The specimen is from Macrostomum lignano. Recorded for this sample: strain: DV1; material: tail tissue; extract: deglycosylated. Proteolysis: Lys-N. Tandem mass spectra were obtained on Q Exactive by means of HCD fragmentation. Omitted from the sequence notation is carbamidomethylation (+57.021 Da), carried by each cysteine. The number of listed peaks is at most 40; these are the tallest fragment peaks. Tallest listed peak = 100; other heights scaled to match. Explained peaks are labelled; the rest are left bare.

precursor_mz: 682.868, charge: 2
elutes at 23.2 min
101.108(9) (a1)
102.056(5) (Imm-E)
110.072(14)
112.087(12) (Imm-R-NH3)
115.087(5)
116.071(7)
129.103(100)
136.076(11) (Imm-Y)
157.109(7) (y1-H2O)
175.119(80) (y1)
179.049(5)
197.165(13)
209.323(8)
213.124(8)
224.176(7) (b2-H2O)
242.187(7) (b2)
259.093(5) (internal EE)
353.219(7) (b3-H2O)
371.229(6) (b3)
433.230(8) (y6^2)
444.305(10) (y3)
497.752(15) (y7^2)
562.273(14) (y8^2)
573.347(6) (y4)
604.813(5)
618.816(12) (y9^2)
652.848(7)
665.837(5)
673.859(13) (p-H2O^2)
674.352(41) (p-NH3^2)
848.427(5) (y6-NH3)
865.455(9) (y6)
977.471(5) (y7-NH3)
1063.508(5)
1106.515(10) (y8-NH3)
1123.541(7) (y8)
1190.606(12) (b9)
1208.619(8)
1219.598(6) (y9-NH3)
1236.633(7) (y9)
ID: KLEEYEEIRR
Reliability: good, 90%
Elemental formula: C59H97N17O20
Calculated mass: 1363.7096 Da
Explained intensity: 64%
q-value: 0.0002
Stretches of unproven order: Y5-E6, I8-R9